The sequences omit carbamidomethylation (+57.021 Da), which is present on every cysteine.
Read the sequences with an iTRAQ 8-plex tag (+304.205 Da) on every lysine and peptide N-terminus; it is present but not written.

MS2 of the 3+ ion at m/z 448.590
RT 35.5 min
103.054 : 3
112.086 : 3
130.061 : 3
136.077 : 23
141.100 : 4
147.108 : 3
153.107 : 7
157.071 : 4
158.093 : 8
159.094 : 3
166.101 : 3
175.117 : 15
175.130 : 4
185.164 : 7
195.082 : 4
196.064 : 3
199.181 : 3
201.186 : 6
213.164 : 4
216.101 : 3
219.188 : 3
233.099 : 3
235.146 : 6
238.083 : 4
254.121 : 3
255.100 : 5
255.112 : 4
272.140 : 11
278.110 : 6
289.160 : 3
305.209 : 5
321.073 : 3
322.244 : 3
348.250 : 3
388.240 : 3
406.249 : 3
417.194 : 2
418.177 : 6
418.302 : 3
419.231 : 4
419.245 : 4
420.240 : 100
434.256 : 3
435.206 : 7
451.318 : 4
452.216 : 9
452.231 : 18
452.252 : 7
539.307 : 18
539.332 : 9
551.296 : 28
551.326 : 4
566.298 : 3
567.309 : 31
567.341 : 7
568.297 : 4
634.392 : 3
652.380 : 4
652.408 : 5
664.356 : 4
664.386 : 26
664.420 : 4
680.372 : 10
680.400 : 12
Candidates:
#1 DFLLVYNR (0.99)
Calculated mass: 1342.7552 Da | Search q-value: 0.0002 | Measured neutral mass: 1342.748 Da | Order not shown by the fragments: none
Peak assignments:
103.054 : 3 [unassigned]
112.086 : 3 [unassigned]
130.061 : 3 [unassigned]
136.077 : 23 [imm Y]
141.100 : 4 [unassigned]
147.108 : 3 [unassigned]
153.107 : 7 [unassigned]
157.071 : 4 [unassigned]
158.093 : 8 [y1-NH3]
159.094 : 3 [unassigned]
166.101 : 3 [unassigned]
175.117 : 15 [y1]
175.130 : 4 [unassigned]
185.164 : 7 [unassigned]
195.082 : 4 [unassigned]
196.064 : 3 [unassigned]
199.181 : 3 [unassigned]
201.186 : 6 [unassigned]
213.164 : 4 [unassigned]
216.101 : 3 [unassigned]
219.188 : 3 [unassigned]
233.099 : 3 [unassigned]
235.146 : 6 [unassigned]
238.083 : 4 [unassigned]
254.121 : 3 [unassigned]
255.100 : 5 [unassigned]
255.112 : 4 [unassigned]
272.140 : 11 [y2-NH3]
278.110 : 6 [unassigned]
289.160 : 3 [y2]
305.209 : 5 [unassigned]
321.073 : 3 [unassigned]
322.244 : 3 [unassigned]
348.250 : 3 [unassigned]
388.240 : 3 [unassigned]
406.249 : 3 [unassigned]
417.194 : 2 [unassigned]
418.177 : 6 [unassigned]
418.302 : 3 [unassigned]
419.231 : 4 [unassigned]
419.245 : 4 [unassigned]
420.240 : 100 [b1]
434.256 : 3 [unassigned]
435.206 : 7 [y3-NH3]
451.318 : 4 [unassigned]
452.216 : 9 [unassigned]
452.231 : 18 [y3]
452.252 : 7 [unassigned]
539.307 : 18 [a2]
539.332 : 9 [unassigned]
551.296 : 28 [y4]
551.326 : 4 [unassigned]
566.298 : 3 [unassigned]
567.309 : 31 [b2]
567.341 : 7 [unassigned]
568.297 : 4 [unassigned]
634.392 : 3 [unassigned]
652.380 : 4 [unassigned]
652.408 : 5 [a3]
664.356 : 4 [unassigned]
664.386 : 26 [y5]
664.420 : 4 [unassigned]
680.372 : 10 [unassigned]
680.400 : 12 [b3]

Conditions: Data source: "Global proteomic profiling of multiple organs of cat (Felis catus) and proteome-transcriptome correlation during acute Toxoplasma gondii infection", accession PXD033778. Origin (species): Felis catus. Conditions of this sample: time: 7 days post-infection. The digesting enzyme was trypsin. Spectra from TripleTOF 5600.